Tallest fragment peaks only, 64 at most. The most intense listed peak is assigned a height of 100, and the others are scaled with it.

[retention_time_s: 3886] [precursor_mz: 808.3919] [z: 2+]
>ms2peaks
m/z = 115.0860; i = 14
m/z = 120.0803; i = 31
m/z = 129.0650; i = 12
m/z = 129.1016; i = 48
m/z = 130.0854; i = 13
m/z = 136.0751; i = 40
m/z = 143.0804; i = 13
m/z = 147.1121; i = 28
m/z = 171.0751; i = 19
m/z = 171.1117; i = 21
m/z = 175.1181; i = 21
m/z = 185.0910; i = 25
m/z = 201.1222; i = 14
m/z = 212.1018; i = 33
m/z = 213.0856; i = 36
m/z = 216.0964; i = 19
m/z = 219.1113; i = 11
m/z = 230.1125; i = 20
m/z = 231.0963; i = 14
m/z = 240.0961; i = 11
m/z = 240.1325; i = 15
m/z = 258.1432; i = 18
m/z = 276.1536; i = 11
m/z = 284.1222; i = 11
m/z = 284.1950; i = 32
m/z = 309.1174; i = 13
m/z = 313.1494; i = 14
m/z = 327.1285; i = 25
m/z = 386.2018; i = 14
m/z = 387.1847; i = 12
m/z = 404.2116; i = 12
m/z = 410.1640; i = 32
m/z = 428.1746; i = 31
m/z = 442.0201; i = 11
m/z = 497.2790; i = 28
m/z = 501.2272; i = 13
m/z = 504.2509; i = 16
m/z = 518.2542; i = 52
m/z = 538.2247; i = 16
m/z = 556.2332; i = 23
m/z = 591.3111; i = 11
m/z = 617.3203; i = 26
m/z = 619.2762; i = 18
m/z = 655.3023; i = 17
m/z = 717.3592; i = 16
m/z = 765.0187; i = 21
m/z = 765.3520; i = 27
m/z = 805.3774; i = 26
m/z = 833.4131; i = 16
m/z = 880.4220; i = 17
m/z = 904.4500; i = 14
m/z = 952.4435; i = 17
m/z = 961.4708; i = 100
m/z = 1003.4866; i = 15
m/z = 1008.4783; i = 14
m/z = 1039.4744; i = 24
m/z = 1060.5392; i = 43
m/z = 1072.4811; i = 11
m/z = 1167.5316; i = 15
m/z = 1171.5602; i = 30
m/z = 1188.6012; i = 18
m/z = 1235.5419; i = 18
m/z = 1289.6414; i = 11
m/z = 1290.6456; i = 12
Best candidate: DPNTQVGACIVNQEK (0.99)
Modified residues: none | Calculated mass: 1614.7672 Da | Precursor error: +1.3 ppm | Backbone bonds with an ion: 12 of 14 | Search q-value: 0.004
Peaks accounted for:
ion	m/z
y1	147.1121
y2	276.1536
y3	404.2116
y4	518.2542
y5	617.3203
y7	833.4131
y8	904.4500
y9	961.4708
y10	1060.5392
y11	1188.6012
y12	1289.6414
b2	213.0856
b3	327.1285
b4	428.1746
b5	556.2332
b6	655.3023
y1-18	129.1016
y1-17	130.0854
y2-18	258.1432
y3-18	386.2018
y3-17	387.1847
y4-17	501.2272
y11-17	1171.5602
b3-18	309.1174
b4-18	410.1640
b5-18	538.2247
b8-18	765.3520
a2	185.0910
int(GA)	129.0650
int(PN)	212.1018
int(NT)	216.0964
int(TQ)	230.1125
int(PNT)	313.1494
y12 iso1	1290.6456

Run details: Organism(s): Sparus aurata. Digested with trypsin. The instrument was Q Exactive.